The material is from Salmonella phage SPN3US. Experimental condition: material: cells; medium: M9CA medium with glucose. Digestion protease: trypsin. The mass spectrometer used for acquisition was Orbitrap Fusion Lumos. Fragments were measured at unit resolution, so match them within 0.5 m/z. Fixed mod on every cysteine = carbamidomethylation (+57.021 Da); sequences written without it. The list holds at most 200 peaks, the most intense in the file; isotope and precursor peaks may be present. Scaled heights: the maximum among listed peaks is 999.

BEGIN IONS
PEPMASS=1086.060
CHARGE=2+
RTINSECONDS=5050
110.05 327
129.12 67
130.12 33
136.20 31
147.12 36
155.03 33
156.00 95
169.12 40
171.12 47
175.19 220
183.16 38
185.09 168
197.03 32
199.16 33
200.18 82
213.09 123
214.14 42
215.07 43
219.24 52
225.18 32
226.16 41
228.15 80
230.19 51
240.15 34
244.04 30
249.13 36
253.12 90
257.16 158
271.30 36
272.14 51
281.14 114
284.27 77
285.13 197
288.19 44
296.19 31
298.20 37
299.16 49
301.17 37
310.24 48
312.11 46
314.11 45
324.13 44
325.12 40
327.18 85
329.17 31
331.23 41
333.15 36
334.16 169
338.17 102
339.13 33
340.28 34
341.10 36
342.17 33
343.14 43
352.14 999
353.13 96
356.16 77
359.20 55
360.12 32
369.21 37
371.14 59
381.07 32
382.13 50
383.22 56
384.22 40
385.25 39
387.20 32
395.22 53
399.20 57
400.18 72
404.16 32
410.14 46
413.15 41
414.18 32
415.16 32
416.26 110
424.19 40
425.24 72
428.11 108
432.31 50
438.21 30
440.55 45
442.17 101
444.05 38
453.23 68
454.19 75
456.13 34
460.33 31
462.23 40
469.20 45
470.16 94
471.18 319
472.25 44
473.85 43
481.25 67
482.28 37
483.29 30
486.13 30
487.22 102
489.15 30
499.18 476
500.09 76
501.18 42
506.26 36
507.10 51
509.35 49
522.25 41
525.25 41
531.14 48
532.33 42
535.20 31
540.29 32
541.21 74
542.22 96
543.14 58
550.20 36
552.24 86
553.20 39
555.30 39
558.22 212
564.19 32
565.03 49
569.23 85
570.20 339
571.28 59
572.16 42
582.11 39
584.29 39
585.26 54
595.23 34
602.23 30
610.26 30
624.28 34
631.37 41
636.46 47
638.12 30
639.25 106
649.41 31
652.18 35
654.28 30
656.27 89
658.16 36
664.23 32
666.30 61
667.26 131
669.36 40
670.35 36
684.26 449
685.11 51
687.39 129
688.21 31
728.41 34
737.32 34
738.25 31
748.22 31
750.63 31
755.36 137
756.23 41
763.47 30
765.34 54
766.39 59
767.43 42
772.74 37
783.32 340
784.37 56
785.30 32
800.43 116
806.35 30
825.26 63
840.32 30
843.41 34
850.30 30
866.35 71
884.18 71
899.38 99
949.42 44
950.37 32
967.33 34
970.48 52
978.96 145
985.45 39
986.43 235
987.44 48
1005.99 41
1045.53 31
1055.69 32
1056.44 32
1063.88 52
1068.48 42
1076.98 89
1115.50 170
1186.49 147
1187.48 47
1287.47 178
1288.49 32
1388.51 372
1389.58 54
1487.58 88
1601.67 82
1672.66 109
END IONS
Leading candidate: VDHFANVTTAESVLEAAGAIR
Match confidence: 0.99
Chemical formula: C94H151N27O32 | Theoretical neutral mass: 2170.1018 Da | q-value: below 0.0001 | Measured neutral mass: 2170.105 Da
Fragment annotation:
mz,ion
110.05,Imm-H
175.19,y1
197.03,b2-H2O
215.07,b2
288.19,y2
324.13,a3
334.16,b3-H2O
352.14,b3
353.13,b3 iso1
359.20,y3
416.26,y4
470.16,y5-NH3
471.18,a4
481.25,b4-H2O
487.22,y5
499.18,b4
500.09,b4 iso1
542.22,a5
552.24,b5-H2O
553.20,b5-H2O iso1
558.22,y6
570.20,b5
571.28,b5 iso1
656.27,a6
666.30,b6-H2O
667.26,b6-NH3
669.36,y7-H2O
684.26,b6
685.11,b6 iso1
687.39,y7
688.21,y7 iso1
755.36,a7
765.34,b7-H2O
766.39,b7-NH3
783.32,b7
784.37,b7 iso1
800.43,y8
866.35,b8-H2O
899.38,y9
967.33,b9-H2O
978.96,y19 2+
985.45,b9
986.43,y10
987.44,y10 iso1
1056.44,b10
1076.98,prec-H2O 2+
1115.50,y11
1186.49,y12
1187.48,y12 iso1
1287.47,y13
1288.49,y13 iso1
1388.51,y14
1389.58,y14 iso1
1487.58,y15
1601.67,y16
1672.66,y17